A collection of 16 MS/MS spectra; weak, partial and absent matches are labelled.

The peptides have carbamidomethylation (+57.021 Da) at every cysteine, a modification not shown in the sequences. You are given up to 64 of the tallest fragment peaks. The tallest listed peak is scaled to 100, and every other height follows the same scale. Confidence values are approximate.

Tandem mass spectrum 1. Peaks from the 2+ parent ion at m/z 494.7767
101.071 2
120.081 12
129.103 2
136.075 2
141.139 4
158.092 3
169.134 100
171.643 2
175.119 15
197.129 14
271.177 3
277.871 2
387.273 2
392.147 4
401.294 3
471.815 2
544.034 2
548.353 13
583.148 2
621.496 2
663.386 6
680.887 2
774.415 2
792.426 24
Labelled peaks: no ion series assigned
Candidates, best first: no confident match

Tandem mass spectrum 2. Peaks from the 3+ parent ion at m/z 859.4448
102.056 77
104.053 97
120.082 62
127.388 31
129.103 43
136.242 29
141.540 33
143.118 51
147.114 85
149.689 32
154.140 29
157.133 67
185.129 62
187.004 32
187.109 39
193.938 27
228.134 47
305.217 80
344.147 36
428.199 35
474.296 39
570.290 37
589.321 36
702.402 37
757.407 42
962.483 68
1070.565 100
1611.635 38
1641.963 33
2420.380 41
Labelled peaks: no ion series assigned
Candidates, best first: unidentified

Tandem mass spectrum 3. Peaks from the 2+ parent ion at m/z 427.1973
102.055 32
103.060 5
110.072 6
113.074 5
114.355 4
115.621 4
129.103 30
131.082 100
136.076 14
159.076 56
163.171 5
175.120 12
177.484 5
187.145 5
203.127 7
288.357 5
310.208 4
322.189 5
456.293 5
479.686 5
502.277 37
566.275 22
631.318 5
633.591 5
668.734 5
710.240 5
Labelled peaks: Imm-E = 102.055, Imm-E iso1 = 103.060, a2 = 131.082, b2 = 159.076, y1 = 175.120, y2 = 322.189, y4-CH4SO = 502.277, y4 = 566.275, y5-CH4SO = 631.318
Candidates, best first:
1) SAEPM(+15.99)FR - more likely than not, 70%

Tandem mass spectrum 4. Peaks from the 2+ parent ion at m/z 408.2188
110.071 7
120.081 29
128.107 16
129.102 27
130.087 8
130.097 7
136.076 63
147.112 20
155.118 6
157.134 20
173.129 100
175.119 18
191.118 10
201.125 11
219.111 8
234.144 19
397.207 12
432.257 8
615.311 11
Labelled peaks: Imm-F = 120.081, y1-H2O = 129.102, y1-NH3 = 130.087, Imm-Y = 136.076, y1 = 147.112, a2 = 173.129, int AF-CO = 191.118, b2 = 201.125, int AF = 219.111, y2 = 234.144, y3 = 397.207, y5 = 615.311
Candidates, best first:
1) SIAFYSK - more likely than not, 75%

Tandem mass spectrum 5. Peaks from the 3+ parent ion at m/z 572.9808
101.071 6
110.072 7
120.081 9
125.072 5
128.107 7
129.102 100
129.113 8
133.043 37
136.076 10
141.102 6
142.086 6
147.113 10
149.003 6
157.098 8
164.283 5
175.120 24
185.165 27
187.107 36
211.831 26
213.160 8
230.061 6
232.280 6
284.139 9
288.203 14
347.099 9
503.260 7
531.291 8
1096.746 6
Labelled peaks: no ion series assigned
Candidates, best first: no confident match

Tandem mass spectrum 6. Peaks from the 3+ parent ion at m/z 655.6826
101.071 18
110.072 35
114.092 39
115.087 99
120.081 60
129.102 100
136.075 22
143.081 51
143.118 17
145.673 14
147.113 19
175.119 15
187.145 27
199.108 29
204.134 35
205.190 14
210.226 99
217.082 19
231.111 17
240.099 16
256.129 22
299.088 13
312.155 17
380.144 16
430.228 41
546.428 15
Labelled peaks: no ion series assigned
Candidates, best first: none found

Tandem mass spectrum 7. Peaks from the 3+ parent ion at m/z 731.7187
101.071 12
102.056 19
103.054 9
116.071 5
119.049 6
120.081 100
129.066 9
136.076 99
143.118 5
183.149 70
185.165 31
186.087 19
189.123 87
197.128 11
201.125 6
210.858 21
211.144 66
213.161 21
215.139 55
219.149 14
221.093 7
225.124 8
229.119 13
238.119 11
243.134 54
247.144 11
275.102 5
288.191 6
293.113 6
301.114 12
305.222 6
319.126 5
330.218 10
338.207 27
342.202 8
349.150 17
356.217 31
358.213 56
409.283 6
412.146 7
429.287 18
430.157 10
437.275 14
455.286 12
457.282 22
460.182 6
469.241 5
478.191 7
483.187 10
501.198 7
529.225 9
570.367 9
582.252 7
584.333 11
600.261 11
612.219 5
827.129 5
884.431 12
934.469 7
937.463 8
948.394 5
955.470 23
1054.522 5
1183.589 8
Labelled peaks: no ion series assigned
Candidates, best first: no reliable match

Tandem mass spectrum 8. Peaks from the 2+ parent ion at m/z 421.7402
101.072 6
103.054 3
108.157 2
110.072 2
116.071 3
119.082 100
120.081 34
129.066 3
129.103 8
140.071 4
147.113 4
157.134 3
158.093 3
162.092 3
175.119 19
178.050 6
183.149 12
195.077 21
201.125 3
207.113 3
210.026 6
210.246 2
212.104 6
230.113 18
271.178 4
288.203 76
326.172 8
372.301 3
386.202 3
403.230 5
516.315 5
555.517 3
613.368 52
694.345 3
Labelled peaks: Imm-Q = 101.072, y1-NH3 = 158.093, y1 = 175.119, b2-H2O = 212.104, b2 = 230.113, y2-NH3 = 271.178, y2 = 288.203, int PID = 326.172, y3-NH3 = 386.202, y3 = 403.230, y4 = 516.315, y5 = 613.368
Candidates, best first:
1) TQPIDLR - highly likely, 90%
Error: +0.1 ppm
Matched intensity: 47%

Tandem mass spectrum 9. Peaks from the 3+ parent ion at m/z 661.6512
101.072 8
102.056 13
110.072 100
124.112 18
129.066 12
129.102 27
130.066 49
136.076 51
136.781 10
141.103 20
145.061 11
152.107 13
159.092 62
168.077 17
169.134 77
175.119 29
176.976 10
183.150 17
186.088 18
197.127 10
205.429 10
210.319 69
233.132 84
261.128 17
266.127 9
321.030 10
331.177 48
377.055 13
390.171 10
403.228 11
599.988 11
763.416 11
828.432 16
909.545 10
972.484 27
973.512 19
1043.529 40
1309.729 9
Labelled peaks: no ion series assigned
Candidates, best first: no reliable match

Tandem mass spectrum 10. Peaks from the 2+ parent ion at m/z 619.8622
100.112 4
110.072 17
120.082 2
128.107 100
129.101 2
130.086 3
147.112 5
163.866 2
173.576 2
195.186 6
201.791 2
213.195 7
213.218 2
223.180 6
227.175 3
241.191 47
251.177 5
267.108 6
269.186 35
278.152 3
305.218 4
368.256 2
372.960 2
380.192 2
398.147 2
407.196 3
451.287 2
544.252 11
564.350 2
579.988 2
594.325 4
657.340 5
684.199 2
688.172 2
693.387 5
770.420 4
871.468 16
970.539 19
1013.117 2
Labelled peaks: no ion series assigned
Candidates, best first: unassigned

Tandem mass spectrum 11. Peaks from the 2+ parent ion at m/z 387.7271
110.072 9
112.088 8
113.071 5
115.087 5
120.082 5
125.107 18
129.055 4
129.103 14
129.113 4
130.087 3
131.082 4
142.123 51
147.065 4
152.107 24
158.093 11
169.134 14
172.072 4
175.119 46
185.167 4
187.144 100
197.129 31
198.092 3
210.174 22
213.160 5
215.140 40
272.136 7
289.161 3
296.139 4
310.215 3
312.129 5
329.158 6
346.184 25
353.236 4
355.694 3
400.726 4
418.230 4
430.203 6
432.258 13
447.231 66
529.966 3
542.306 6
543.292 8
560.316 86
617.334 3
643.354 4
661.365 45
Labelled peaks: Imm-R-NH3 = 112.088, Imm-R = 129.113, y1-NH3 = 158.093, int GN = 172.072, y1 = 175.119, a2 = 187.144, b2-H2O = 197.129, b2 = 215.140, y2-NH3 = 272.136, y2 = 289.161, b3-H2O = 310.215, y3-NH3 = 329.158, y3 = 346.184, y4-NH3 = 430.203, y4 = 447.231, y5-H2O = 542.306, y5-NH3 = 543.292, y5 = 560.316, y6-H2O = 643.354, y6 = 661.365
Candidates, best first:
1) LTLTGNR - almost certain, 99%
Error: +0.1 ppm
Matched intensity: 68%

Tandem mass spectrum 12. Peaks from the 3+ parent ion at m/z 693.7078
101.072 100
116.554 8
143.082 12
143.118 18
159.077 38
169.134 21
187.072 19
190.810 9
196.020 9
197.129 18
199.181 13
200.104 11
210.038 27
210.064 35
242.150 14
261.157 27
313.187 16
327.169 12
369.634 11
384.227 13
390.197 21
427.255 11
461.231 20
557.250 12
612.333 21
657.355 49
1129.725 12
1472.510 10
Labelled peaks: no ion series assigned
Candidates, best first: no peptide assigned

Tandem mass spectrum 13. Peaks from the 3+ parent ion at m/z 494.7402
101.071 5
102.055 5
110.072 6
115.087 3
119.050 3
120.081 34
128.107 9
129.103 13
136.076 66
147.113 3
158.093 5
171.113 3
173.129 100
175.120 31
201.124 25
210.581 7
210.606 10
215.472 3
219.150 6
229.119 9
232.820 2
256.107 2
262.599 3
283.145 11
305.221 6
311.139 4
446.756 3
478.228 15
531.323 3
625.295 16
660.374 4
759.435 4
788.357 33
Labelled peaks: no ion series assigned
Candidates, best first: no confident match

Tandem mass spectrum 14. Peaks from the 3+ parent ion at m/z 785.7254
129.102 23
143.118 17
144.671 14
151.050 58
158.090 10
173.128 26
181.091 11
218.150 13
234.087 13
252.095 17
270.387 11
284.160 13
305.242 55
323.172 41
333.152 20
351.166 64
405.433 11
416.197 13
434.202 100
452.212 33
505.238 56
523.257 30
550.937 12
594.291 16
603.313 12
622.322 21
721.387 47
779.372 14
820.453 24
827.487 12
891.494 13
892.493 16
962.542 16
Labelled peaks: no ion series assigned
Candidates, best first: not identified

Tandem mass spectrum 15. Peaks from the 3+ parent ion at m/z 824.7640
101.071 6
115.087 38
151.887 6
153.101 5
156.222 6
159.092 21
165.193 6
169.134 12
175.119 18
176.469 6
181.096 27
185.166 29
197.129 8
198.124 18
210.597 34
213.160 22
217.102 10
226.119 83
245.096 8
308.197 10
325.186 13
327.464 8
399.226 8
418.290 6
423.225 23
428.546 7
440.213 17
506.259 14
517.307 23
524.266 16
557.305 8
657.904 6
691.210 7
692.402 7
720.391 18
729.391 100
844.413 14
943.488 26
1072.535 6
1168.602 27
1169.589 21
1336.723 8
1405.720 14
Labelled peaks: Imm-Q = 101.071, Imm-W = 159.092, y1 = 175.119, a2 = 185.166, b2 = 213.160, int PPL = 308.197, int VPQ = 325.186, b4 = 399.226, int PPLD = 423.225, int PQVD = 440.213, y4 = 517.307, y6 = 729.391, y7 = 844.413, y8 = 943.488, y10 = 1168.602
Candidates, best first:
1) LVADWPPLDTPVPQVDPDTLQR - highly likely, 90%
Error: +0.2 ppm
Matched intensity: 47%

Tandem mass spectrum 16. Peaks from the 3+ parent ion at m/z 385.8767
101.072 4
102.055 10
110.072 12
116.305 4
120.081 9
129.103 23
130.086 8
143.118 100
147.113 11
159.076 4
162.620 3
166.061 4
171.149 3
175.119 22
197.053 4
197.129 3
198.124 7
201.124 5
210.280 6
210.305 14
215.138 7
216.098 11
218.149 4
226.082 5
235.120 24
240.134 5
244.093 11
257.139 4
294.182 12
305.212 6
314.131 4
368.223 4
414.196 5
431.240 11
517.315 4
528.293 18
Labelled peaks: no ion series assigned
Candidates, best first: not identified

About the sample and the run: The analysed material came from Cupriavidus necator H16. Proteolysis was carried out with trypsin. Recorded on Q Exactive HF. The peak lists were processed by MaxQuant, which moves fragments of known charge to their 1+ m/z.